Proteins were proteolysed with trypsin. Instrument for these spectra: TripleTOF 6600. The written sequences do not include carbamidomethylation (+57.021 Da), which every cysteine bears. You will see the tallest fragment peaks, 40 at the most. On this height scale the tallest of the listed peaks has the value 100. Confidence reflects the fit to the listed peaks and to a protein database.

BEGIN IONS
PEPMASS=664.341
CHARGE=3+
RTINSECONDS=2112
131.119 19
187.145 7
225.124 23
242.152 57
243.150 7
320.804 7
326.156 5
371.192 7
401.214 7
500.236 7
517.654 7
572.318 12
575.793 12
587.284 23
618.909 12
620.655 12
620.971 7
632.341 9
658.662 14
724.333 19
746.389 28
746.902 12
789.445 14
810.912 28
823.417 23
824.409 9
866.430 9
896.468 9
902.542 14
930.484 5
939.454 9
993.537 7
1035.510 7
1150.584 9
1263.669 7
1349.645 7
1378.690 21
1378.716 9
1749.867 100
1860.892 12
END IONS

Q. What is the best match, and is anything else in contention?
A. LQEELDIDVLVHGEPER
Confidence: high

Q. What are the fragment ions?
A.
* 225.12 = b2-NH3
* 242.15 = b2
* 371.19 = b3
* 401.21 = y3
* 500.24 = b4
* 575.79 = y10++
* 587.28 = y5
* 632.34 = y11++
* 658.66 = prec-NH3+++
* 724.33 = y6
* 746.39 = y13++
* 810.91 = y14++
* 823.42 = y7
* 824.41 = b7-NH3
* 866.43 = y15-H2O++
* 939.45 = y16++
* 1150.58 = y10
* 1263.67 = y11
* 1378.69 = y12
* 1749.87 = y15
* 1860.89 = y16-NH3

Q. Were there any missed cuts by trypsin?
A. Zero.

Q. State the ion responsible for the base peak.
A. m/z 1749.867 is identified as y15, representing the last 15 residues (EELDIDVLVHGEPER), charge 1+.